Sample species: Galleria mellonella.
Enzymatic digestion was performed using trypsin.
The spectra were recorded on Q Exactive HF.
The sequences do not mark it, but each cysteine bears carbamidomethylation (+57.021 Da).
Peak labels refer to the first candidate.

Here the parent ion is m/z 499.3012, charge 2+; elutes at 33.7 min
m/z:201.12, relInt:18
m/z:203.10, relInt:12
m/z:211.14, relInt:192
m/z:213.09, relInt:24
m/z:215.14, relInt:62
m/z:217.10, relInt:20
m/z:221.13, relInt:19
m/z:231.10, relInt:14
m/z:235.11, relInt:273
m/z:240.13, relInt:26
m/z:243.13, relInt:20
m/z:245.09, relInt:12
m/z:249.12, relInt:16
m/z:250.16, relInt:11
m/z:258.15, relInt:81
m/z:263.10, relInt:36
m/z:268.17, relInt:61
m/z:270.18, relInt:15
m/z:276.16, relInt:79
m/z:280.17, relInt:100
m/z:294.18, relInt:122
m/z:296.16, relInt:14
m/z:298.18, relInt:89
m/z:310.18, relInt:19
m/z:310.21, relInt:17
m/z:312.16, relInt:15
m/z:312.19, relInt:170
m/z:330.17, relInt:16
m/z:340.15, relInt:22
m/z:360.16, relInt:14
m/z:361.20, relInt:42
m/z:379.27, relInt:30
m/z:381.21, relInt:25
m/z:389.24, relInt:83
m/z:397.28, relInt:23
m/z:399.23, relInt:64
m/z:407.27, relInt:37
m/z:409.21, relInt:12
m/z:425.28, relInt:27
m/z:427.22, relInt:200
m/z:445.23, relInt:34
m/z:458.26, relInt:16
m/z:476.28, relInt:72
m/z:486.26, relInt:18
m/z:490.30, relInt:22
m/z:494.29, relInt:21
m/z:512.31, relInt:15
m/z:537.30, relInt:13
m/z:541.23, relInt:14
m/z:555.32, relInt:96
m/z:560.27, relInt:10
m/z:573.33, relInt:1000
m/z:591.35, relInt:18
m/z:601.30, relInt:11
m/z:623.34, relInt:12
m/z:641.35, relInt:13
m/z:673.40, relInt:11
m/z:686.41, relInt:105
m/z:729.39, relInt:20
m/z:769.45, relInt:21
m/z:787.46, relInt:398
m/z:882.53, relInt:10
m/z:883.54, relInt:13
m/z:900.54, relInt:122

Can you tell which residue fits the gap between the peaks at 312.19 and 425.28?
Measured gap 113.09 versus residue mass 113.08: a match to leucine or isoleucine (L/I).

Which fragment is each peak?
276.16 is y2 | 389.24 is y3 | 476.28 is y4 | 573.33 is y5 | 686.41 is y6 | 787.46 is y7 | 900.54 is y8 | 211.14 is b2 | 312.19 is b3 | 425.28 is b4 | 258.15 is y2-H2O | 458.26 is y4-H2O | 555.32 is y5-H2O | 769.45 is y7-H2O | 882.53 is y8-H2O | 294.18 is b3-H2O | 407.27 is b4-H2O | 591.35 is b6-H2O | 397.28 is a4 | 490.30 is precursor-H2O 2+ | 201.12 is internal-SL | 215.14 is internal-IT | 243.13 is internal-LE | 280.17 is internal-IPS-H2O | 298.18 is internal-IPS | 312.16 is internal-SLE-H2O | 330.17 is internal-SLE | 399.23 is internal-TIPS | 427.22 is internal-PSLE

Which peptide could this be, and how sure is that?
PITIPSLEK (prob. 0.99)

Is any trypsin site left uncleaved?
No, none.

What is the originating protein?
Juvenile hormone-binding protein (LOC113509668, A0A6J1W7X0), residues 63 to 71 (other genes whose proteins hold it: 2).

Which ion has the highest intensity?
That's y5 at m/z 573.33, in other words the last 5 residues (PSLEK), charge 1+.

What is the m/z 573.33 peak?
m/z 573.33 is identified as y5, representing the last 5 residues (PSLEK), charge 1+.